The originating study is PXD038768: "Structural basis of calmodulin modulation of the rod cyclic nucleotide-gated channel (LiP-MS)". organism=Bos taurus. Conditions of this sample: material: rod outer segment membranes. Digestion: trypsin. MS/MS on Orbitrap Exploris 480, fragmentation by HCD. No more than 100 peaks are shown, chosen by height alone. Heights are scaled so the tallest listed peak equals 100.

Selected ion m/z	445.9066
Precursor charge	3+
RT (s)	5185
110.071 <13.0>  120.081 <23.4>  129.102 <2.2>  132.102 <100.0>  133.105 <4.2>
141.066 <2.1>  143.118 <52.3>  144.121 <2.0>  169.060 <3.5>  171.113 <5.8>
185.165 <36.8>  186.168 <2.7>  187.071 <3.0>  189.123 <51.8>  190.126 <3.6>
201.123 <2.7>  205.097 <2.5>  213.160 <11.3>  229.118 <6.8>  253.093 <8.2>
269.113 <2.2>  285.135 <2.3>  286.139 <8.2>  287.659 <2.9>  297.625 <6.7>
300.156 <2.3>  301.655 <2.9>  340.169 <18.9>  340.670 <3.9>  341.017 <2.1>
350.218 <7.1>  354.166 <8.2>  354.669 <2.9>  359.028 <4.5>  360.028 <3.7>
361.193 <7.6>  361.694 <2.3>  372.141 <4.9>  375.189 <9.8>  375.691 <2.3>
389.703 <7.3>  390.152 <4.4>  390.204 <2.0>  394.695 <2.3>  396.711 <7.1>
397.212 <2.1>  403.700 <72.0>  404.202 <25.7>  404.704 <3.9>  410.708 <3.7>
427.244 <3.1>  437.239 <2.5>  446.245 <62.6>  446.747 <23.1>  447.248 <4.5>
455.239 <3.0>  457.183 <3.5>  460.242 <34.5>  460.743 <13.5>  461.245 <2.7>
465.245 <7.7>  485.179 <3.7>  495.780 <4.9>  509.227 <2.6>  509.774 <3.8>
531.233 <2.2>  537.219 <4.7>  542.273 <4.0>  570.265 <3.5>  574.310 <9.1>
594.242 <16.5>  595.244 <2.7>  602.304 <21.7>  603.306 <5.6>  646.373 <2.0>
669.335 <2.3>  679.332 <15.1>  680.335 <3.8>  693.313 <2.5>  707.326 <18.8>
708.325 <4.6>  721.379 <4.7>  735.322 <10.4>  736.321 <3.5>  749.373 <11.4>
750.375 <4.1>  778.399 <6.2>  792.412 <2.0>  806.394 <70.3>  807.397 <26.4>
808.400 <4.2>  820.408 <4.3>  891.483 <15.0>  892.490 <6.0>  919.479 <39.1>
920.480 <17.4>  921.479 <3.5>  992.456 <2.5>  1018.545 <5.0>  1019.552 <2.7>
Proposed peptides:
1) VIHDHFGIVEGL [99%]
Mods: none
Molecular formula: C62H94N16O17
Theoretical neutral mass: 1334.6983 Da
Error: -0.2 ppm
Matched intensity: 68%
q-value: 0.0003
Order not shown by the fragments: V1-I2
Annotated peaks: 132.102: y1+, 189.123: y2+, 213.160: b2+, 350.218: b3+, 465.245: b4+, 602.304: b5+, 301.655: b5++, 749.373: b6+, 375.189: b6++, 806.394: b7+, 403.700: b7++, 919.479: b8+, 460.242: b8++, 1018.545: b9+, 509.774: b9++, 171.113: y2-H2O+, 300.156: y3-H2O+, 394.695: b7-H2O++, 185.165: a2+, 574.310: a5+, 721.379: a6+, 778.399: a7+, 891.483: a8+, 169.060: EG-H2O internal, 187.071: EG internal, 201.123: VE-CO internal, 205.097: FG internal, 229.118: VE internal, 253.093: HD internal, 285.135: HF internal, 286.139: VEG internal, 390.152: HDH internal, 455.239: HFGI internal, 457.183: DHFG internal, 537.219: HDHF internal, 110.071: immonium H, 120.081: immonium F, 133.105: y1+ 13C, 186.168: a2+ 13C, 190.126: y2+ 13C, 375.691: b6++ 13C, 404.202: b7++ 13C, 404.704: b7++ 13C2, 460.743: b8++ 13C, 461.245: b8++ 13C2, 603.306: b5+ 13C, 750.375: b6+ 13C, 807.397: b7+ 13C, 808.400: b7+ 13C2, 892.490: a8+ 13C, 920.480: b8+ 13C, 921.479: b8+ 13C2, 1019.552: b9+ 13C